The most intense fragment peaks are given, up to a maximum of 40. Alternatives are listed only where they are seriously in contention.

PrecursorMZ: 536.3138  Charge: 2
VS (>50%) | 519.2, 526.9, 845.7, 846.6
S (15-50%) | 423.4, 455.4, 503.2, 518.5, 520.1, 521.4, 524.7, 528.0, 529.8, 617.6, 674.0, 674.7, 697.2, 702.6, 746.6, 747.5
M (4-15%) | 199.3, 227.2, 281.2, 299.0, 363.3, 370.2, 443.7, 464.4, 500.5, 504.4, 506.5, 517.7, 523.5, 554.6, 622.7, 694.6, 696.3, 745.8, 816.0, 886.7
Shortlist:
  LLVEVWNAK - high
Formula: C51H82N12O13
Intensity explained: 46%
Cleavages seen: 4 of 8
Annotated peaks: 518.5 y4 | 617.6 y5 +V | 746.6 y6 +E | 845.7 y7 +V | 423.4 y7++ | 227.2 b2 +LL | 455.4 b4 +VE | 554.6 b5 +V | 199.3 a2 | 526.9 precursor-H2O++ | 747.5 y6 isotope | 846.6 y7 isotope

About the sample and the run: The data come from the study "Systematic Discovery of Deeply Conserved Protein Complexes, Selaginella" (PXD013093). The sample derives from Selaginella moellendorffii. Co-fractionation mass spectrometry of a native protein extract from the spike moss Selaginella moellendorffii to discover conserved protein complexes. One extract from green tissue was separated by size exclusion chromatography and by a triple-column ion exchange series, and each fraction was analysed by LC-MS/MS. Conditions of this sample: run type: fraction series; material: green tissue; extract: native protein extract, size exclusion chromatography; fraction: SEC fraction 12. Protease: trypsin. Data acquired on Orbitrap Fusion Lumos. MS2 resolution: low (0.5 m/z tolerance).